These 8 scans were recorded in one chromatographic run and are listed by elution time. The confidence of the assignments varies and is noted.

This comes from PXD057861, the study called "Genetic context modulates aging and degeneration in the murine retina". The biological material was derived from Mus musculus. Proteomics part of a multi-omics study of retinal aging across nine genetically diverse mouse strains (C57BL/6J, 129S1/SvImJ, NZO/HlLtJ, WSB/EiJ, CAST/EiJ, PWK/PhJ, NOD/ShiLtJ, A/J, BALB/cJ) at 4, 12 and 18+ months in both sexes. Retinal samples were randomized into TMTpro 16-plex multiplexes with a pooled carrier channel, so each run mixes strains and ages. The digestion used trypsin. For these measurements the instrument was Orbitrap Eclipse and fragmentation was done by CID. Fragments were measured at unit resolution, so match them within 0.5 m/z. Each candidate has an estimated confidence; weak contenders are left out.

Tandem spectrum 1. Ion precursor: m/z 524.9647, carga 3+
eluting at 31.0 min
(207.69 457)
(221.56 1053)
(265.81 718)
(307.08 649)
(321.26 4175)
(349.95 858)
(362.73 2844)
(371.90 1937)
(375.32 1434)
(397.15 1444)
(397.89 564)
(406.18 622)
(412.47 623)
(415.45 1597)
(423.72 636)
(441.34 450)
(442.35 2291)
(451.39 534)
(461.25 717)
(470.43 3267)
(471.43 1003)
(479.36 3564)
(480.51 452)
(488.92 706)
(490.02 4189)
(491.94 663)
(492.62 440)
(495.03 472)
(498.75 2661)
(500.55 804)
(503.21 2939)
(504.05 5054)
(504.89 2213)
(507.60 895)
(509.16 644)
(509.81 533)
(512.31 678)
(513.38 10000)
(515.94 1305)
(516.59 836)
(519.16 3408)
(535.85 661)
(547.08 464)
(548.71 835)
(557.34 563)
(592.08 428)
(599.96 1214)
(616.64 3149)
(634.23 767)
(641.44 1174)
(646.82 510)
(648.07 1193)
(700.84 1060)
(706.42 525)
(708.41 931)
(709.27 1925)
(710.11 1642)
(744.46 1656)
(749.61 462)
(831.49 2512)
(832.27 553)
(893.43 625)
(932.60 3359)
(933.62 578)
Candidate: [+304.2071]-HAQTSQIQSIR - 99%
Backbone bonds with an ion: 8 of 10; Residues the ladder does not order: S9-R11
Assigned peaks:
ion	m/z
b3^2	321.26
b4^2	371.90
y3	375.32
b5^2	415.45
b1	442.35
b6-H2O^2	470.43
b6^2	479.36
b2	513.38
precursor-H2O^3	519.16
b7^2	535.85
b8^2	599.96
b3	641.44
y6	744.46
y7	831.49
y8	932.60
y8+i	933.62

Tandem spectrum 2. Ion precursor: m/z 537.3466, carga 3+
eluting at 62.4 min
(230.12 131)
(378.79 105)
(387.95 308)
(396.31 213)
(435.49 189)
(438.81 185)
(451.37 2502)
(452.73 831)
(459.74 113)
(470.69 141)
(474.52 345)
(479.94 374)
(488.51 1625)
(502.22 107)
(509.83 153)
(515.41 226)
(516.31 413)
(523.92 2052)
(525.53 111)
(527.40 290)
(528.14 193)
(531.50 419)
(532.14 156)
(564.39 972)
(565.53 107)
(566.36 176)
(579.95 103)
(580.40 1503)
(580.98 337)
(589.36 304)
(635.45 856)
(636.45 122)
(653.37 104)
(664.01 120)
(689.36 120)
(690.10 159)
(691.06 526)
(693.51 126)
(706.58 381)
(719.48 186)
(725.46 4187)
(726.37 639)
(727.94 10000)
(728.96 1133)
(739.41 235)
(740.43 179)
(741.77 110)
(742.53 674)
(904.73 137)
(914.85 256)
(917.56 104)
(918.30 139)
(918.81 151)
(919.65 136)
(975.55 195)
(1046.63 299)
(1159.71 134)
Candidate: [+304.2071]-RSGVSLAALK[+304.2071] - 99%
Backbone bonds with an ion: 5 of 9; Residues the ladder does not order: R1-S5
Assigned peaks:
ion	m/z
b5^2	396.31
y1	451.37
b6^2	452.73
b7^2	488.51
b8^2	523.92
y2	564.39
y2+i	565.53
b9^2	580.40
y3	635.45
y3+i	636.45
y4	706.58
b8	1046.63
b9	1159.71

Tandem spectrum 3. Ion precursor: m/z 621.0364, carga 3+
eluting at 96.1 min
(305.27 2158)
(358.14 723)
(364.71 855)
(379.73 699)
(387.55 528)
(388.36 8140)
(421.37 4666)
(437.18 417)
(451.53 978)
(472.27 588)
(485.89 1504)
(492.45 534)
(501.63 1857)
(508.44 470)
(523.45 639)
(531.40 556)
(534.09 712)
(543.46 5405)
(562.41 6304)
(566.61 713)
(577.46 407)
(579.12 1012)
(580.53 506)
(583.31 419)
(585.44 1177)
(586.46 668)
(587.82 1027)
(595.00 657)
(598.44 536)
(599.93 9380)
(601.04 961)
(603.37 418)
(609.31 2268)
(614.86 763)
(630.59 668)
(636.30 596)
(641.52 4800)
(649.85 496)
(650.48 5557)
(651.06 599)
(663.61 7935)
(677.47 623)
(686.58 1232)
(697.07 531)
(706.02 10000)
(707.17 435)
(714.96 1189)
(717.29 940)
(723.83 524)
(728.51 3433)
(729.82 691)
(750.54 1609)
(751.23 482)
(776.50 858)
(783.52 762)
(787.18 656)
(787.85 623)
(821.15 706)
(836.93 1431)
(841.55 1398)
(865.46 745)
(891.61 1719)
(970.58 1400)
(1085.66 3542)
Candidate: [+304.2071]-PVINIEDLTE[-18.0106]K[+304.2071] - 60%; alternatively [+304.2071]-PVINIEDLT[-18.0106]EK[+304.2071] - 25%
Assigned peaks, taking the likeliest candidate:
ion	m/z
b5^2	421.37
y1	451.53
b6^2	485.89
b2 or y6-H2O^2	501.63
b7^2	543.46
y2	562.41
b8^2	599.93
b9-H2O^2	641.52
b9^2	650.48
y3	663.61
b10^2	706.02
b4	728.51
y4	776.50
b5	841.55
y5	891.61
b6	970.58
b7	1085.66

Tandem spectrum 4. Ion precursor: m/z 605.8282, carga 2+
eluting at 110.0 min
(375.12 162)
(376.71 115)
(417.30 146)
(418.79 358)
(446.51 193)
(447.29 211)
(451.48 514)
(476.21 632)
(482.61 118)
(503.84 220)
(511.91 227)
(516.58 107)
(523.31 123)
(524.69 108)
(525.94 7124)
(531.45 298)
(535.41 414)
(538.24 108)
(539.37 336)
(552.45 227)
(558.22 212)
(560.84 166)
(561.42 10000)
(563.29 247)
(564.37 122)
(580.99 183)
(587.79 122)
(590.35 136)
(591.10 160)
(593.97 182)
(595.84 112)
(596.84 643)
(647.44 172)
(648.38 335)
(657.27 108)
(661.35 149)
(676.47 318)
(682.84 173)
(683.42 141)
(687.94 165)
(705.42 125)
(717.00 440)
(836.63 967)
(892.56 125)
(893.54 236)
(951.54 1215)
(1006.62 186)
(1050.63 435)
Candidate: [+304.2071]-MVIGMDVAA - 90%
Backbone bonds with an ion: 5 of 8; Residues the ladder does not order: M1-V2, G4-M5
Assigned peaks:
ion	m/z
b2	535.41
y6	563.29
y6+i	564.37
precursor-H2O^2	596.84
b3	648.38
y7	676.47
b5	836.63
b6	951.54
b7	1050.63

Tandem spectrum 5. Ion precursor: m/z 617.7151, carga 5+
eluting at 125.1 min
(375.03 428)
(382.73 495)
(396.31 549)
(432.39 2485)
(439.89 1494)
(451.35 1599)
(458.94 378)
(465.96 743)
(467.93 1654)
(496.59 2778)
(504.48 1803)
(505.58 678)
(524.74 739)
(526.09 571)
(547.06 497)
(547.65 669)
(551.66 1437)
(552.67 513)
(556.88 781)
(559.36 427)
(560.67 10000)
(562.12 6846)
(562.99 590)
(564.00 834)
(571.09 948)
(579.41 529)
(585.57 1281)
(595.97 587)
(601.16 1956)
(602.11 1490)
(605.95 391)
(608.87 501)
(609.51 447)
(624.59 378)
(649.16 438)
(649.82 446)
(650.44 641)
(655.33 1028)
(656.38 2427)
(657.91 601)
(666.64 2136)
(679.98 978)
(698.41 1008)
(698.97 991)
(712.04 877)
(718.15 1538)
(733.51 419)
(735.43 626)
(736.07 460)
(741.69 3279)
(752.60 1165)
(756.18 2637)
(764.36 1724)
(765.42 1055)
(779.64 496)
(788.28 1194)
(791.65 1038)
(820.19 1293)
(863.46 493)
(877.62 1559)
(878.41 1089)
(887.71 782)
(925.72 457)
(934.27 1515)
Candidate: no reliable match

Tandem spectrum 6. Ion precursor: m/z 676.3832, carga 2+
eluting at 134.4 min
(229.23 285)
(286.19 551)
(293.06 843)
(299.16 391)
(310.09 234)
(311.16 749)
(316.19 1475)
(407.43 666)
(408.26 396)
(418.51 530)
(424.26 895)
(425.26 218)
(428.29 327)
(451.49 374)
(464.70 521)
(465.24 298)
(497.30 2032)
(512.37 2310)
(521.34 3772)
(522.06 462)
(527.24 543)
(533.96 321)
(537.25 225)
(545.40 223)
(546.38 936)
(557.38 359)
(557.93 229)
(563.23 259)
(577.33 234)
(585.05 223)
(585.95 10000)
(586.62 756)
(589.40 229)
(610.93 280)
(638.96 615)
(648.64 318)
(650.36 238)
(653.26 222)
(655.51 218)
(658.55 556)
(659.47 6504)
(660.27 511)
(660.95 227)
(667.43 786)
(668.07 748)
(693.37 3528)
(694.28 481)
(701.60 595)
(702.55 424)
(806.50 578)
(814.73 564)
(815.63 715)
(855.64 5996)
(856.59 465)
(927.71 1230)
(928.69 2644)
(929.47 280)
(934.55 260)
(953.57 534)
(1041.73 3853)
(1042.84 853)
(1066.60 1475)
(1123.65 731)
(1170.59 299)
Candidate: [+304.2071]-LQLPVWEY - 99%
Backbone bonds with an ion: 5 of 7; Residues the ladder does not order: P4-V5, E7-Y8
Assigned peaks:
ion	m/z
y2-H2O	293.06
y2	311.16
y3	497.30
b2	546.38
b3	659.47
b3+i	660.27
precursor-H2O^2	667.43
y5	693.37
y5+i	694.28
y6	806.50
b5	855.64
b5+i	856.59
y7	934.55
b6	1041.73
b6+i	1042.84

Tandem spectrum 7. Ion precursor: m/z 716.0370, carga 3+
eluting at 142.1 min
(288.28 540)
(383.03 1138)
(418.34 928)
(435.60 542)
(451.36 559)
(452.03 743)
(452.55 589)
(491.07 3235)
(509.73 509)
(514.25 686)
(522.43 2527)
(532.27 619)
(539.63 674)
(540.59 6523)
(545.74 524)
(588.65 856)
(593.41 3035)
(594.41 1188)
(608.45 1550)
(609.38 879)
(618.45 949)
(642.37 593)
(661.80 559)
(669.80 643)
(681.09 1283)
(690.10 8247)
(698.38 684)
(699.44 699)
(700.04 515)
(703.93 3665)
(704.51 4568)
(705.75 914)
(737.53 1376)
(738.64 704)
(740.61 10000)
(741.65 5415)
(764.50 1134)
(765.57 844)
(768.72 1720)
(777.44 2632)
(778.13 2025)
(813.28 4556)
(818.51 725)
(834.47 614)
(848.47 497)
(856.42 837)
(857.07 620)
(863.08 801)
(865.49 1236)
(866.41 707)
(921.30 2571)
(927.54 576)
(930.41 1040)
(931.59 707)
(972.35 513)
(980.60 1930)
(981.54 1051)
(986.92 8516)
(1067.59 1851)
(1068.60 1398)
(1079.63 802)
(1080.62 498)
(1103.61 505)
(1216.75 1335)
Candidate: [+304.2071]-FGVEQDVD[-18.0106]MVFASFIR - 90%
Backbone bonds with an ion: 11 of 15; Residues the ladder does not order: F1-V3, D8-V10
Assigned peaks:
ion	m/z
y2	288.28
y3-NH3	418.34
b6^2	491.07
y4	522.43
b7^2	540.59
y5	593.41
y5+i	594.41
b3	608.45
b10^2	703.93
b4	737.53
b4+i	738.64
y6	740.61
y6+i	741.65
b11-H2O^2	768.72
b11^2	777.44
b12^2	813.28
b13^2	856.42
b5	865.49
b5+i	866.41
b14-H2O^2	921.30
b14^2	930.41
b6	980.60
b6+i	981.54
b15^2	986.92
y9	1067.59
y9+i	1068.60
b7	1079.63
b7+i	1080.62

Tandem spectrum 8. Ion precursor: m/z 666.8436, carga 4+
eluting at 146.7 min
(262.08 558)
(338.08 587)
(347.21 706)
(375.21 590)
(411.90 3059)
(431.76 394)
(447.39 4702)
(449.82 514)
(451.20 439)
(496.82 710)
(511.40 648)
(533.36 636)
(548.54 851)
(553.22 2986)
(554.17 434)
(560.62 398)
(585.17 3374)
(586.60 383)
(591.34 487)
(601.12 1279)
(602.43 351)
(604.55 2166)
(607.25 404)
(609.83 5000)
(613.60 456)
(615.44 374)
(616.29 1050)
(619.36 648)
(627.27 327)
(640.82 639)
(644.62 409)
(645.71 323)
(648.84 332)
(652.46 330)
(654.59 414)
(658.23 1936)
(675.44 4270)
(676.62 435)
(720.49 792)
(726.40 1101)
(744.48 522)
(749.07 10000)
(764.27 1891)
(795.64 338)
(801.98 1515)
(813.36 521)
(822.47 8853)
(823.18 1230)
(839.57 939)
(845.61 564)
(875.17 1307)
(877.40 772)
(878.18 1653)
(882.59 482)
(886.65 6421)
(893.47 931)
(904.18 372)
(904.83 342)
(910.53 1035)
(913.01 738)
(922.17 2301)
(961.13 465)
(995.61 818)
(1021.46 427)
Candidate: [+304.2071]-EVAAFAQFGSDLDAATQQLLSR plus a sodium ion in place of a proton (+21.982 Da), site not determined - 90%
Assigned peaks:
ion	m/z
y2	262.08
y3	375.21
b5^2	411.90
b6^2	447.39
b2	533.36
y5	616.29
y11^2	619.36
b4	675.44
b4+i	676.62
y13^2	720.49
y6-H2O	726.40
y6	744.48
y14^2	749.07
b5 or y15^2	822.47
b13^2	839.57
y7	845.61
b14^2	875.17
y16^2	886.65
b6	893.47
b15^2	910.53
y17^2	922.17
y18^2	995.61